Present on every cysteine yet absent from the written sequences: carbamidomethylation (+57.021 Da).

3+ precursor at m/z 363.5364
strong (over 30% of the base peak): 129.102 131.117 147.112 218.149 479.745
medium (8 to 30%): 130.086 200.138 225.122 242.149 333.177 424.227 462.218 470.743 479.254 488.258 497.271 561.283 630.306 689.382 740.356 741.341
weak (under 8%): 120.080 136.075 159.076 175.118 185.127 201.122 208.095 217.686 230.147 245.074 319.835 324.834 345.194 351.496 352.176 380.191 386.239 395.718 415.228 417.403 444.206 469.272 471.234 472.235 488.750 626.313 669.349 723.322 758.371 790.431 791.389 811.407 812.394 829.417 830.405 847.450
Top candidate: LQGTKVEDAK (0.99)
PTMs: none
Calculated mass: 1087.5873 Da
Share of listed intensity explained: 70%
Organism: Caenorhabditis elegans
Measured neutral mass: 1087.587 Da
Annotated peaks:
y_1-H2O	129.102
y_1-NH3	130.086
y_1	147.112
internal-GT	159.076
y_2-H2O	200.138
y_2-NH3	201.122
y_2	218.149
b_2-NH3	225.122
internal-TK	230.147
b_2	242.149
y_3	333.177
y_6(2+)	345.194
internal-GTKV	386.239
y_7(2+)	395.718
y_8-H2O(2+)	415.228
y_8(2+)	424.227
y_4-H2O	444.206
y_4	462.218
internal-KVED	472.235
y_9-H2O(2+)	479.254
y_9-NH3(2+)	479.745
y_9(2+)	488.258
y_5	561.283
y_6	689.382
y_7	790.431
y_8	847.450

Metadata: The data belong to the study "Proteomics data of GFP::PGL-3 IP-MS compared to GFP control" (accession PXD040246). Sampled organism(s): Caenorhabditis elegans. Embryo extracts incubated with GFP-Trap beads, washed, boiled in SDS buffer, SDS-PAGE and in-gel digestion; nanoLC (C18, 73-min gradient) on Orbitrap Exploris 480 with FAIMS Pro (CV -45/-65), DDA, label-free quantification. Peptides were produced with trypsin as the protease. The peptide ions were fragmented by HCD; the mass spectrometer was Orbitrap Exploris 480.